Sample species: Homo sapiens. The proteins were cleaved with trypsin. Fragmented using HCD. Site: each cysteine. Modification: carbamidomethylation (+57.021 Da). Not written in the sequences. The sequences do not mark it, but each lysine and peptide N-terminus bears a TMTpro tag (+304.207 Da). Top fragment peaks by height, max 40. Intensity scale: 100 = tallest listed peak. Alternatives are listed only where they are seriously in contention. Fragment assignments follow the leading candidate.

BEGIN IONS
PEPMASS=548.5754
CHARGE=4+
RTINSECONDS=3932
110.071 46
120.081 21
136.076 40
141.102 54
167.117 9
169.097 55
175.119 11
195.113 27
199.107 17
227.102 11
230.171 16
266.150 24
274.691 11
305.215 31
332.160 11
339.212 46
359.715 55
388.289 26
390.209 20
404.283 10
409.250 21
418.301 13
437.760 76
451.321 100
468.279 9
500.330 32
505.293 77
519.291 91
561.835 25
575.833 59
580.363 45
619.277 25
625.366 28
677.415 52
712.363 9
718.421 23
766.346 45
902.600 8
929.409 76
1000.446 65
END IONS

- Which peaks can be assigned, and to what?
  immonium H at 110.071; immonium Y at 136.076; internal PA-CO at 141.102; internal PP-CO at 167.117; internal PA at 169.097; internal PP at 195.113; internal PE-CO at 199.107; internal PE at 227.102; internal PPA at 266.150; tag ion at 305.215; y3++ at 339.212; b3++ at 359.715; b4++ at 409.250; b5++ at 437.760; y1 at 451.321; b1 at 468.279; b6++ at 519.291; b7++ at 575.833; y2 at 580.363; b8++ at 625.366; y3 at 677.415; b3 at 718.421

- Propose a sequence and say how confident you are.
  1. YLHVGYIVPPAPEK 99%

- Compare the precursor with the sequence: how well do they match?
  Error in ppm: +1.2 (calculated m/z 548.5747).